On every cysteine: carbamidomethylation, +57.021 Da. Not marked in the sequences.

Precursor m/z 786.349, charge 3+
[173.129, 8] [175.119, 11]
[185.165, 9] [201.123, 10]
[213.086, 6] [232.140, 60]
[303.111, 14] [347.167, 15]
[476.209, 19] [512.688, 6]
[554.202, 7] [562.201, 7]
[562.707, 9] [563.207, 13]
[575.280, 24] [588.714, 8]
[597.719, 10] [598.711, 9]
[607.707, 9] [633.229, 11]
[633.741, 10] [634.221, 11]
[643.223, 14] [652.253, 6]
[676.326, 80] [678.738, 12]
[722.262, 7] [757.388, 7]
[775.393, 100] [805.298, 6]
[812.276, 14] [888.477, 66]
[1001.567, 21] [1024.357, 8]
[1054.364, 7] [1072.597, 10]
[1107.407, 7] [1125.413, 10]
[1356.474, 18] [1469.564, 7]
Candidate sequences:
* AACPHDCPDTCALLVTVEDGR, 99%
Molecular formula: C95H153N29O35S3
Calculated monoisotopic mass: 2356.0246 Da
Share of listed intensity explained: 85%
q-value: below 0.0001
Taxon: Cupriavidus metallidurans
Residues the ladder does not order: A1-C3, P4-D6, P8-D9
Fragment matches: [(175.119, "y1"), (232.140, "y2"), (347.167, "y3"), (476.209, "y4"), (575.280, "y5"), (676.326, "y6"), (775.393, "y7"), (888.477, "y8"), (1001.567, "y9"), (1072.597, "y10"), (303.111, "b3"), (652.253, "b6"), (812.276, "b7"), (1024.357, "b9"), (512.688, "b9++"), (1125.413, "b10"), (563.207, "b10++"), (643.223, "b11++"), (1356.474, "b12"), (678.738, "b12++"), (1469.564, "b13"), (757.388, "y7-H2O"), (1107.407, "b10-H2O"), (554.202, "b10-H2O++"), (634.221, "b11-H2O++"), (173.129, "internal VT-CO"), (201.123, "internal VT"), (213.086, "internal PD")]

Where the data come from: The biological material was derived from Cupriavidus metallidurans CH34. The sample: medium: Tris-buffered mineral salt medium with sodium gluconate. Enzyme: trypsin. Instrument = Orbitrap Exploris 480; fragmentation = HCD.